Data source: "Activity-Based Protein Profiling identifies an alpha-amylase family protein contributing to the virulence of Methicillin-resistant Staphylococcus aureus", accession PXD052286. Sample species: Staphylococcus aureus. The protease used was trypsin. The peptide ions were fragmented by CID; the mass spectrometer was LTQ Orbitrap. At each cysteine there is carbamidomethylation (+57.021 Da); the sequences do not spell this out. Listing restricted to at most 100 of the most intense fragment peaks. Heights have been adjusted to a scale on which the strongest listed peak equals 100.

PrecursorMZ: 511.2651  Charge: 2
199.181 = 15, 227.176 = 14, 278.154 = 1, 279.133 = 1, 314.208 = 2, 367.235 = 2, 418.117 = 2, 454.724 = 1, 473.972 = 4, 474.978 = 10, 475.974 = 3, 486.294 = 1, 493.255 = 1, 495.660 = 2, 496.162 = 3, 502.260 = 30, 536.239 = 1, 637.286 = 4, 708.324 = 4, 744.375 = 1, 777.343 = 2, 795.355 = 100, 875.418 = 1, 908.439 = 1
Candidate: LISATEEMK
P(correct): 0.99
Molecular formula: C43H76N10O16S; Calculated mass: 1020.5161 Da; Explained intensity: 87%; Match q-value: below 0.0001; From protein: Serine--tRNA ligase (serS, P61083); Precursor neutral mass: 1020.516 Da; Residues whose order the peaks leave open: none
Assignments: 199.18 a(2)+; 227.18 b(2)+; 278.15 y(2)+; 314.21 b(3)+; 367.24 b(4)-H2O+; 454.72 y(8)++; 486.29 b(5)+; 502.26 precursor-H2O++; 536.24 y(4)+; 637.29 y(5)+; 708.32 y(6)+; 744.38 b(7)+; 777.34 y(7)-H2O+; 795.36 y(7)+; 875.42 b(8)+; 908.44 y(8)+